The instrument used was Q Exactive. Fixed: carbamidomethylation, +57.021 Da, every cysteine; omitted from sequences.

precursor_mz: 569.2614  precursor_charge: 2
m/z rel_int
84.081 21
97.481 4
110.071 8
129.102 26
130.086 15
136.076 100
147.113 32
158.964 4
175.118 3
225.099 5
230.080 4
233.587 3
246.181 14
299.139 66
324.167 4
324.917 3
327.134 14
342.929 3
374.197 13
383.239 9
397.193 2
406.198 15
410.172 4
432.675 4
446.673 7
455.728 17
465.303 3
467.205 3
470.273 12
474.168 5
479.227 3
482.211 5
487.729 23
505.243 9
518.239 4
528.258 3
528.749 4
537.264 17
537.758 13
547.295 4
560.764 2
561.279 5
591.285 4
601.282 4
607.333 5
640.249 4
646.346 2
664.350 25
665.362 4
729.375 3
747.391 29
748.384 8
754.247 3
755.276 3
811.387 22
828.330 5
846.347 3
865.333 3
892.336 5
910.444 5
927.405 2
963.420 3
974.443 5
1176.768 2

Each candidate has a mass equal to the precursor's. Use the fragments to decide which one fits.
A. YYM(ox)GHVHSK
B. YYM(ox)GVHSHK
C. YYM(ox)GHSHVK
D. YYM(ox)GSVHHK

Option: C; peptide: YYM(ox)GHSHVK.

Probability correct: 99%
Explained peaks:
  84.081 immonium K-NH3
  110.071 immonium H
  129.102 y1-H2O
  130.086 y1-NH3
  136.076 immonium Y
  147.113 y1
  225.099 HS internal
  246.181 y2
  299.139 a2
  324.167 y6-NH3 2+
  327.134 b2
  374.197 y7-CH4SO 2+
  383.239 y3
  397.193 y7-H2O 2+
  406.198 y7 2+
  410.172 b3-CH4SO
  446.673 b7 2+
  455.728 y8-CH4SO 2+
  470.273 y4
  474.168 b3
  487.729 y8 2+
  537.264 parent-CH4SO 2+
  537.758 parent-CH4SO 2+ M+1
  607.333 y5
  646.346 y6-H2O
  664.350 y6
  665.362 y6 M+1
  747.391 y7-CH4SO
  748.384 y7-CH4SO M+1
  755.276 b6
  811.387 y7
  828.330 b7-CH4SO
  892.336 b7
  910.444 y8-CH4SO
  927.405 b8-CH4SO
  974.443 y8